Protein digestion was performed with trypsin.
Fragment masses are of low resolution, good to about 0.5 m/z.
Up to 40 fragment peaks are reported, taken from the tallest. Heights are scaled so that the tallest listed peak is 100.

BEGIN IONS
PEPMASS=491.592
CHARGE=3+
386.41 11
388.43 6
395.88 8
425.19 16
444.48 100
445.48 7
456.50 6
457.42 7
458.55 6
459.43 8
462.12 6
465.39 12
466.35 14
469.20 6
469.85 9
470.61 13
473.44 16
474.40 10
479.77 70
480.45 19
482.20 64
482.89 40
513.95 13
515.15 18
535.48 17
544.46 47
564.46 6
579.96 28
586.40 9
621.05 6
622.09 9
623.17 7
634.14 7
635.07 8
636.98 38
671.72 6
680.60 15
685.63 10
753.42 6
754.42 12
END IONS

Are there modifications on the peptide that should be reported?
No, none to report.

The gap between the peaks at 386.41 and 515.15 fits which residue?
Taking the difference yields 128.74, in agreement with glutamate (E), residue mass 129.04.

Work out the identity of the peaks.
386.41 → b4
388.43 → y3
395.88 → y7(2+)
425.19 → y12(3+)
444.48 → y8(2+)
459.43 → y4
479.77 → y9(2+)
515.15 → b5
544.46 → y10(2+)
579.96 → y11(2+)
586.40 → b6
636.98 → y12(2+)
680.60 → y13(2+)

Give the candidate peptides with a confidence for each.
LSNAEAPPPHAVNR
Certainty: 99%

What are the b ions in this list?
b4, b5 and b6.

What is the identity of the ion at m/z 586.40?
Peak m/z 586.40 -> b6: the first 6 residues (LSNAEA), charge 1+.